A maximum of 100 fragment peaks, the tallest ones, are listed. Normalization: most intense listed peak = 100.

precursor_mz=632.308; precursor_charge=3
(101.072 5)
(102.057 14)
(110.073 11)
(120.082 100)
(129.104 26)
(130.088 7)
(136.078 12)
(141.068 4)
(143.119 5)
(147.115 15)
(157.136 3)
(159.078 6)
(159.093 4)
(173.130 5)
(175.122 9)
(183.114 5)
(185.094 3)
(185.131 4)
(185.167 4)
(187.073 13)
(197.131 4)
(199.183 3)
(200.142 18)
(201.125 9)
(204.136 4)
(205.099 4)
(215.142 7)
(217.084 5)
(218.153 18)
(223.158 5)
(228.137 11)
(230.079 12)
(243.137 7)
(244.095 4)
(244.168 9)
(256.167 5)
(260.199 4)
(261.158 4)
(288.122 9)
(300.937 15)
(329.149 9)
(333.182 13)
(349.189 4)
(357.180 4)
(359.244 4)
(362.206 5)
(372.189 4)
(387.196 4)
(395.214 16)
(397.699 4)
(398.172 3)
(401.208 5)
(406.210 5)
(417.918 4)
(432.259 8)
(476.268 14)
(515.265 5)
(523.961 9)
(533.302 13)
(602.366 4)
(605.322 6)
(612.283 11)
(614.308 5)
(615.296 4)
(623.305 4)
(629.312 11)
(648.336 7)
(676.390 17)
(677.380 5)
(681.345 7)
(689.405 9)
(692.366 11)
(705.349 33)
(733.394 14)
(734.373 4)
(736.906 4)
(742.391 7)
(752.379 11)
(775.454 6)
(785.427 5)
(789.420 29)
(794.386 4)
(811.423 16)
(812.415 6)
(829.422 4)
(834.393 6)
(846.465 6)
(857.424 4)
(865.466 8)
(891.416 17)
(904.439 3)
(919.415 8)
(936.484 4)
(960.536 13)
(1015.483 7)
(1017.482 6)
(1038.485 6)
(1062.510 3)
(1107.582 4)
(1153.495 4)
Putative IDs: {"KAWENLS[+27.9949]FGEGDTVDAK": "strong"}
Modifications: formylation on S7
Chemical formula: C83H123N21O30
Calculated monoisotopic mass: 1893.8745 Da
Bond coverage: 12 of 16
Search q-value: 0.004
Protein's organism: Leuconostoc gelidum
Observed mass: 1893.902 Da
Stretches of unproven order: K1-A2, W3-E4, G11-D12, T13-V14
Assigned peaks:
102.057,immonium E
120.082,immonium F
129.104,y1-H2O
130.088,y1-NH3
147.115,y1
159.093,immonium W
183.114,b2-NH3
200.142,b2
201.125,y2-NH3
218.153,y2
244.095,int(GEG)
333.182,y3
357.180,int(ENL)
515.265,b4
533.302,y5
612.283,b5-NH3
615.296,b11-H2O++
629.312,b5
705.349,y7
742.391,b6
834.393,y8
857.424,b7
891.416,y9
1038.485,y10

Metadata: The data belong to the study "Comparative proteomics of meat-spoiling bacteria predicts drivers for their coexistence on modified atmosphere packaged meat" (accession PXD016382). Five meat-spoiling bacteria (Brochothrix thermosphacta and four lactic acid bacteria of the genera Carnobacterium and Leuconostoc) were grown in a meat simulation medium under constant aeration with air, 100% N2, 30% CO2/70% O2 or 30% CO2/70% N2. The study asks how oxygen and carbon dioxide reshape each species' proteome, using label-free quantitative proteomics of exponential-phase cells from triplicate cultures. Sample conditions: material: bacterial cells; medium: meat simulation medium; time: exponential growth phase. The digest was prepared with trypsin. Mass spectrometer Q Exactive HF-X, fragmentation HCD.